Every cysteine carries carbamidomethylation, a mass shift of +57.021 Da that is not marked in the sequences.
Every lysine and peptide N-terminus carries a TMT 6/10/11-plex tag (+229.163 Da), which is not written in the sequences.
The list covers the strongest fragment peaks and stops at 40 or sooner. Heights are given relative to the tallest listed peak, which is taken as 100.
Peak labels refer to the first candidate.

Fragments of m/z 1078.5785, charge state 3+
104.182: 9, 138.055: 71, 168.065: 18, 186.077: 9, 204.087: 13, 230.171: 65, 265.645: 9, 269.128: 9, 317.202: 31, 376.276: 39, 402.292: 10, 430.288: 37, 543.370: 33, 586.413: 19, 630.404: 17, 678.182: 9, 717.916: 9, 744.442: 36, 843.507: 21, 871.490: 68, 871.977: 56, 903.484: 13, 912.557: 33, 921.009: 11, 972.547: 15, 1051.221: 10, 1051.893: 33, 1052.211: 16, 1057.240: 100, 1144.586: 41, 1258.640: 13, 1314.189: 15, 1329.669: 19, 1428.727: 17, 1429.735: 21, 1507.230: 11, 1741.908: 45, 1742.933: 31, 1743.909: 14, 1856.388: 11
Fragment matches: y1 +K at 376.276; y3 +PL at 586.413; y6 +PTQ at 912.557; y13^2+ at 903.484; b1 +S at 317.202; b2 +L at 430.288; b3 +L at 543.370; b4 +S at 630.404; b5 +N at 744.442; b6 +V at 843.507; b7 +E at 972.547; b9 +GD at 1144.586; b10 +N at 1258.640; b11 +A at 1329.669; b12 +V at 1428.727; b24^2+ at 1429.735; y13-CH4SO^2+ at 871.490; a2 at 402.292; p-CH4SO^3+ at 1057.240; whole tag at 230.171
ID: SLLSNVEGDNAVPM[Oxidation]QHNNRPTQPLK, high, 99%
Mods: oxidation on M14; Chemical formula: C132[13C]8H231N39[15N]2O44S; Share of listed intensity explained: 61%; Cleavages seen: 14 of 24; Neutral mass: 3232.714 Da

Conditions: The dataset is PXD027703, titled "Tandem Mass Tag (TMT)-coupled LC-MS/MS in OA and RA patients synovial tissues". The sample derives from Homo sapiens. Sample details: run type: fraction series; material: synovial tissue; mixed groups: rheumatoid arthritis pools and osteoarthritis pools; extract: high pH reversed-phase peptide fraction. Peptides were produced with trypsin as the protease. The fragmentation method was HCD, and the measurements were made on Q Exactive.